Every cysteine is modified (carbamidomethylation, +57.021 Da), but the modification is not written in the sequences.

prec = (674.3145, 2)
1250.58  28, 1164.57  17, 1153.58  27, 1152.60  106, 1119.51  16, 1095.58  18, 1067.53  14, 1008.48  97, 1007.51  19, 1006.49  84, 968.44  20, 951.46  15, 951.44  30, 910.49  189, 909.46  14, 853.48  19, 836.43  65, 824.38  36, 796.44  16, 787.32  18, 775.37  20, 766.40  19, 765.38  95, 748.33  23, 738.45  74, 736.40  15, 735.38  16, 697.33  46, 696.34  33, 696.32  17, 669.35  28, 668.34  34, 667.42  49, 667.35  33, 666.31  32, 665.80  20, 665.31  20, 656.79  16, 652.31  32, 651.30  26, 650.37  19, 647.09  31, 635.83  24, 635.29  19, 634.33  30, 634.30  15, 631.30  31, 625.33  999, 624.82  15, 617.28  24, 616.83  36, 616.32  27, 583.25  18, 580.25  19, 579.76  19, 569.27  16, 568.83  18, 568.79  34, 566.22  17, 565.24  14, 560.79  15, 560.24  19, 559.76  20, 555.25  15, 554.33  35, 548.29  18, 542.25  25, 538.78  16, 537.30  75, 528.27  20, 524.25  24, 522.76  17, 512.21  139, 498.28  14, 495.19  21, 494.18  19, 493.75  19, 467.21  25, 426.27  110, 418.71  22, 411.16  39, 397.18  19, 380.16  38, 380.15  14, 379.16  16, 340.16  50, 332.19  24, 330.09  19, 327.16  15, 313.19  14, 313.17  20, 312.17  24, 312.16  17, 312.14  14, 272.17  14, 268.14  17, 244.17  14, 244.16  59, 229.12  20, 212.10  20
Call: PGGQGDAIQLS(+79.97)PK, secure
PTMs: phosphorylation on S11; Monoisotopic mass: 1346.6231 Da; Precursor mass error: -6.5 ppm; Share of listed intensity explained: 68%; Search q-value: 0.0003; From protein: Rho guanine nucleotide exchange factor 16 (ARHGEF16, Q5VV41); Order taken from the database: P12-K13
Fragment ions: 212.10 -> b3, 244.16 -> y2, 313.19 -> y3-H3PO4, 340.16 -> b4, 380.16 -> b5-NH3, 397.18 -> b5, 411.16 -> y3, 418.71 -> y7(2+), 426.27 -> y4-H3PO4, 495.19 -> b6-NH3, 512.21 -> b6, 524.25 -> y4, 548.29 -> y11-H3PO4(2+), 554.33 -> y5-H3PO4, 559.76 -> y10-H2O(2+), 565.24 -> b7-H2O, 566.22 -> b7-NH3, 583.25 -> b7, 617.28 -> y12-NH3(2+), 625.33 -> precursor-H3PO4(2+), 634.30 -> y5-H2O, 635.29 -> y5-NH3, 652.31 -> y5, 665.31 -> precursor-H2O(2+), 665.80 -> precursor-NH3(2+), 667.42 -> y6-H3PO4, 668.34 -> a8, 696.34 -> b8, 738.45 -> y7-H3PO4, 765.38 -> y6, 824.38 -> b9, 836.43 -> y7, 853.48 -> y8-H3PO4, 910.49 -> y9-H3PO4, 951.46 -> y8, 1006.49 -> b11-H3PO4, 1008.48 -> y9, 1095.58 -> y11-H3PO4, 1119.51 -> y10-NH3, 1152.60 -> y12-H3PO4, 1250.58 -> y12

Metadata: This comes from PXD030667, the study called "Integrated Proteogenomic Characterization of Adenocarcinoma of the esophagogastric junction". Material from Homo sapiens was analysed. Proteogenomic study of adenocarcinoma of the esophagogastric junction (AEG), profiling the proteome and phosphoproteome of tumor tissues and paired normal adjacent tissues from 103 untreated patients. Tumor versus normal differences and proteomic subtypes of tumors were examined. Tissue ground in liquid nitrogen, Triton X-100 lysis, TCA precipitation, trypsin digestion; IMAC phosphopeptide enrichment for phosphoproteome; nanoElute nanoLC on 25 cm C18 column, timsTOF Pro in PASEF mode. Digestion protease: trypsin.